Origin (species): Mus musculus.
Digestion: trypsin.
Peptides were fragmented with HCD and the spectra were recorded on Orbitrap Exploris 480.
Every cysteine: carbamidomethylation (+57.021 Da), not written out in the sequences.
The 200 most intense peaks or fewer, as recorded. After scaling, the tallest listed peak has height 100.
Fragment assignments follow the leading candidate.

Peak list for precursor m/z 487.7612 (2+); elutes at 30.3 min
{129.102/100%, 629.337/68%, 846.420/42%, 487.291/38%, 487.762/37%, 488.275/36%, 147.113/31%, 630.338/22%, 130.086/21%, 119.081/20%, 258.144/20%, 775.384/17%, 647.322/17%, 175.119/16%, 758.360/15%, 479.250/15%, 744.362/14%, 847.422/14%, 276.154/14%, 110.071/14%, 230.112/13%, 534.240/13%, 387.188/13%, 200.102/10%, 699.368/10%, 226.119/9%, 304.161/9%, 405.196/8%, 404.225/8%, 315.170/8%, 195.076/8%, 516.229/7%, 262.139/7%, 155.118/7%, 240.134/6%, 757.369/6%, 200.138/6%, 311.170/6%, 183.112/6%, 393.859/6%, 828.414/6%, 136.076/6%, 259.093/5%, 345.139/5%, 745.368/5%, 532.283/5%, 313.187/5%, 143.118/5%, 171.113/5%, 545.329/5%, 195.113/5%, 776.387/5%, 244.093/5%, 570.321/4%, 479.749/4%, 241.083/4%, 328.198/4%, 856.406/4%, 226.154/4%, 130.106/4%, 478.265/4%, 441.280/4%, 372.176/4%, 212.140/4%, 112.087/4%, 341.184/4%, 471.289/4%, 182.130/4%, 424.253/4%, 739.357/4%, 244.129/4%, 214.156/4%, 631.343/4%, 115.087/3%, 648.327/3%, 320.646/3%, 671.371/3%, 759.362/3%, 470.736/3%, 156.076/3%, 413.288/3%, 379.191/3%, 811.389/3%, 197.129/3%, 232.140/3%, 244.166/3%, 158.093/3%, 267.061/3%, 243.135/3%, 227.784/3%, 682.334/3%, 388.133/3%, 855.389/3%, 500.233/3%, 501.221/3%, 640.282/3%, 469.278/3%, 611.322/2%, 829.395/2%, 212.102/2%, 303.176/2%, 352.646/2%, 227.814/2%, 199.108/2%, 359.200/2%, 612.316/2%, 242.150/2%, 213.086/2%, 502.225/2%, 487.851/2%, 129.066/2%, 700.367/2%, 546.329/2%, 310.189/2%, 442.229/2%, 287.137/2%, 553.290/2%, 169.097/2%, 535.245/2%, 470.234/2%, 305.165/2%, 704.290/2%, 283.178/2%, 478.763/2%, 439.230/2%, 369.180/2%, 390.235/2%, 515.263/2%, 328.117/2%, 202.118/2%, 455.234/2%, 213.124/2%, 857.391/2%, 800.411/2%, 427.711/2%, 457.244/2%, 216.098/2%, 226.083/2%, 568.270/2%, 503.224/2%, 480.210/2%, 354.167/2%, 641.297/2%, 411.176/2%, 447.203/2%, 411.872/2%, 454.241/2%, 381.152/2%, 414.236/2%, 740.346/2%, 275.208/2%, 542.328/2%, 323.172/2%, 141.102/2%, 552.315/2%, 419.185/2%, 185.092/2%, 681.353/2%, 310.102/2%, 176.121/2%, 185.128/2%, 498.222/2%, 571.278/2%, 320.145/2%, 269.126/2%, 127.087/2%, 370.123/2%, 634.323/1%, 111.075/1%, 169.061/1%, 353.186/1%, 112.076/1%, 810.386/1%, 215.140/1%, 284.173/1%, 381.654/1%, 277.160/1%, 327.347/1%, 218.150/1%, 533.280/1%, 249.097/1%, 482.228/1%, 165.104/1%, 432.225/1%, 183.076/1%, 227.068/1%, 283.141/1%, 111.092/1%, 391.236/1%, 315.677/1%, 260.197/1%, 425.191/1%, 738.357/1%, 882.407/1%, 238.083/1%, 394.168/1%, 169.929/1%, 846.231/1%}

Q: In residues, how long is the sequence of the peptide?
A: The peptide has 8 residues.

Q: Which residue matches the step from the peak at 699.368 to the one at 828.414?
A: The spacing of 129.046 matches glutamate (E), whose residue mass is 129.043.

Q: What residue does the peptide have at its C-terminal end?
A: That is lysine (K).

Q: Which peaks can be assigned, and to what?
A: 147.11 y1 +K; 276.15 y2 +E; 405.20 y3 +E; 534.24 y4 +E; 647.32 y5 +I; 775.38 y6 +Q; 846.42 y7 +A; 200.14 b2 +KA; 328.20 b3 +Q; 441.28 b4 +I; 570.32 b5 +E; 699.37 b6 +E; 828.41 b7 +E; 129.10 y1-H2O; 130.09 y1-NH3; 258.14 y2-H2O; 387.19 y3-H2O; 516.23 y4-H2O; 757.37 y6-H2O; 758.36 y6-NH3; 379.19 y6-H2O^2; 829.40 y7-NH3; 182.13 b2-H2O; 183.11 b2-NH3; 310.19 b3-H2O; 311.17 b3-NH3; 424.25 b4-NH3; 212.14 b4-H2O^2; 552.32 b5-H2O; 553.29 b5-NH3; 681.35 b6-H2O; 682.33 b6-NH3; 341.18 b6-H2O^2; 810.39 b7-H2O; 811.39 b7-NH3; 413.29 a4; 542.33 a5; 671.37 a6; 800.41 a7; 479.25 prec-NH3^2; 487.76 prec^2; 313.19 internal AQI; 354.17 internal IEE-H2O; 370.12 internal EEE-H2O; 372.18 internal IEE; 388.13 internal EEE; 442.23 internal AQIE; 500.23 internal QIEE; 501.22 internal IEEE; 130.11 y1-H2O 13C; 277.16 y2 13C; 479.75 prec-NH3^2 13C; 535.25 y4 13C; 648.33 y5 13C; 700.37 b6 13C; 759.36 y6-NH3 13C; 776.39 y6 13C; 847.42 y7 13C

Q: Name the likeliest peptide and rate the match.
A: KAQIEEEK (confidence 99%)
Another precursor seems to contribute: TQDPQTAGR [z=2] - 175.12 y1; 230.11 b2; 232.14 y2; 303.18 y3; 345.14 b3; 404.23 y4; 532.28 y5; 629.34 y6; 744.36 y7